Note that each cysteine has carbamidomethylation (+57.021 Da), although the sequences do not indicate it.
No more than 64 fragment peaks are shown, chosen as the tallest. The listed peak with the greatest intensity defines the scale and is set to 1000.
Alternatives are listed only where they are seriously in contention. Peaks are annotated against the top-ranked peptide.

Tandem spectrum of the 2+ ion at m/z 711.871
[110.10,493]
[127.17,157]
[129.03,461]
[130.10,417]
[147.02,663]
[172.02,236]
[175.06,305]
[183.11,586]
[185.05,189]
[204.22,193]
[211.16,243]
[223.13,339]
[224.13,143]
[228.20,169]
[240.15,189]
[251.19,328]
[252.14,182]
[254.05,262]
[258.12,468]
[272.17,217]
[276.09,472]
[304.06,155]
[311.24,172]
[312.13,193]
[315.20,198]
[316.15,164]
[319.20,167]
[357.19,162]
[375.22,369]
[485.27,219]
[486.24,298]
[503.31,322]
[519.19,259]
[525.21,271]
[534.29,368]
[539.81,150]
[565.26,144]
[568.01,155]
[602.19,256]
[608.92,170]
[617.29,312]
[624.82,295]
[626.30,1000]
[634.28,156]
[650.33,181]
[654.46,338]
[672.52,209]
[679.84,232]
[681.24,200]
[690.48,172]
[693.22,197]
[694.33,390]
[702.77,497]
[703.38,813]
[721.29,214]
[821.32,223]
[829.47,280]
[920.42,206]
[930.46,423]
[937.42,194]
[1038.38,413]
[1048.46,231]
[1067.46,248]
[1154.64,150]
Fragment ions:
147.02	y1 +K
276.09	y2 +E
375.22	y3 +V
503.31	y4 +Q
602.19	y5 +V
829.47	y7 +NL
930.46	y8 +T
1067.46	y9 +H
534.29	y9++
1154.64	y10 +S
626.30	y11++ +P
172.02	b2 +GN
821.32	b8
920.42	b9 +V
1048.46	b10 +Q
129.03	y1-H2O
258.12	y2-H2O
357.19	y3-H2O
485.27	y4-H2O
486.24	y4-NH3
702.77	prec-H2O++
110.10	immonium H
Rank 1: GNPSHTNLVQVEK
Posterior probability: 0.99
Mods: none | Explained intensity: 44% | Precursor neutral mass: 1421.727 Da

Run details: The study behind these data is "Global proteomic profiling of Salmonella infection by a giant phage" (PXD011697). The sample was prepared from Salmonella phage SPN3US. Sample conditions: material: cells; medium: M9CA medium with glucose. Digestion enzyme: trypsin. Data were collected on Orbitrap Fusion Lumos. Fragment tolerance: 0.5 m/z.